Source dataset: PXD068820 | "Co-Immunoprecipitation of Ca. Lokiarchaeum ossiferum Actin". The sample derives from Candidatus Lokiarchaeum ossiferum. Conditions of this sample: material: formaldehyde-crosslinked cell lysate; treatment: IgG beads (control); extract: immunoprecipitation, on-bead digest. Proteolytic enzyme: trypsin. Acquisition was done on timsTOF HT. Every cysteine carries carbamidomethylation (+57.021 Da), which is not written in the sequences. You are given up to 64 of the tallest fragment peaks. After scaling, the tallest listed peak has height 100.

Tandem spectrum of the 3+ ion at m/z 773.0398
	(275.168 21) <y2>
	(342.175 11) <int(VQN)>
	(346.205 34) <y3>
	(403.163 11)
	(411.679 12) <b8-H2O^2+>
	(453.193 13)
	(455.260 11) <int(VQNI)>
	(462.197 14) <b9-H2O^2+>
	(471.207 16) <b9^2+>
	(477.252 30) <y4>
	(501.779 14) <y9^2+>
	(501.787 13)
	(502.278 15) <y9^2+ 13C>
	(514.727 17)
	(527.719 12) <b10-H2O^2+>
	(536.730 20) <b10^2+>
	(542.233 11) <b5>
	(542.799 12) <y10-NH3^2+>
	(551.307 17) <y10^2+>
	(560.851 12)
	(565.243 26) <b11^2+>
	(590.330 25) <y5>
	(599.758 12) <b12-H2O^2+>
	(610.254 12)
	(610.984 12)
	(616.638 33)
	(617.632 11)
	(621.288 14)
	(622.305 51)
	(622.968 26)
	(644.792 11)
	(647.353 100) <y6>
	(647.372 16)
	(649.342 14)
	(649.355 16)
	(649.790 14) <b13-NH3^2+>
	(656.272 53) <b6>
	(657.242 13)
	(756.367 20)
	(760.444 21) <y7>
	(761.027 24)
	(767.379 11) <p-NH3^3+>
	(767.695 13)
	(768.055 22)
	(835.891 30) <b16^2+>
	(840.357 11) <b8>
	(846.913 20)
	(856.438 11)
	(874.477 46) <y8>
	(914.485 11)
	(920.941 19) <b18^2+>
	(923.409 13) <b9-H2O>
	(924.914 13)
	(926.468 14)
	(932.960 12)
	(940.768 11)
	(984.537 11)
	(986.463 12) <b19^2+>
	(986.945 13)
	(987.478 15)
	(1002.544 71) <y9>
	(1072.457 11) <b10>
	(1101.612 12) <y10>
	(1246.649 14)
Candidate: EHGAFNPSTMGSVQNIGLMAQK, probability 99%
Formula: C98H157N29O32S2
Mass error: -0.7 ppm
Backbone bonds with an ion: 15 of 21
Organism: Candidatus Lokiarchaeum
Measured neutral mass: 2316.098 Da